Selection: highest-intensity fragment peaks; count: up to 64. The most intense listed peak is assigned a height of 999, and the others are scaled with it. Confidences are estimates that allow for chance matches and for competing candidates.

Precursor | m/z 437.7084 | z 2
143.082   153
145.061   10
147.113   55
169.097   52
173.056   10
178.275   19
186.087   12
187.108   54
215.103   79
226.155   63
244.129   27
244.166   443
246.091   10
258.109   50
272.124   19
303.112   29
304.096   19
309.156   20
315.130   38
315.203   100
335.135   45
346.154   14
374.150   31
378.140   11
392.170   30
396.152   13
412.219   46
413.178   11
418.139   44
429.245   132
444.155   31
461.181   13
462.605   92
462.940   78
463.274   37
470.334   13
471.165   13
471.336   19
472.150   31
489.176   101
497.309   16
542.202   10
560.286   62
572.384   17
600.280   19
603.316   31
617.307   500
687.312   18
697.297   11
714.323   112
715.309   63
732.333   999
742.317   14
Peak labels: 143.08 = b1; 145.06 = internal DG-CO; 147.11 = y1; 169.10 = internal AP; 173.06 = internal DG; 186.09 = internal NA; 226.16 = y2-H2O; 244.17 = y2; 246.09 = internal MN; 258.11 = b2; 303.11 = internal GMN; 304.10 = internal DGM; 309.16 = y6 2+; 315.13 = b3; 315.20 = y3; 374.15 = internal GMNA; 412.22 = y4-NH3; 418.14 = internal DGMN; 429.25 = y4; 542.20 = b5-H2O; 560.29 = y5; 600.28 = y6-NH3; 617.31 = y6; 714.32 = y7-H2O; 715.31 = y7-NH3; 732.33 = y7
Plausible peptides:
* [+43.0058]-VDGMNAPK (80%)
* other (20%)
Measured neutral mass: 873.402 Da

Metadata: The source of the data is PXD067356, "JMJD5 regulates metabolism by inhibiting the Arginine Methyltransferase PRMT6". Organisms in this study: Homo sapiens and Mus musculus. Experimental condition: genotype: JMJD5 catalytically dead mutant. Digest: trypsin. The instrument in this experiment was Orbitrap Fusion Lumos; ions were fragmented by HCD.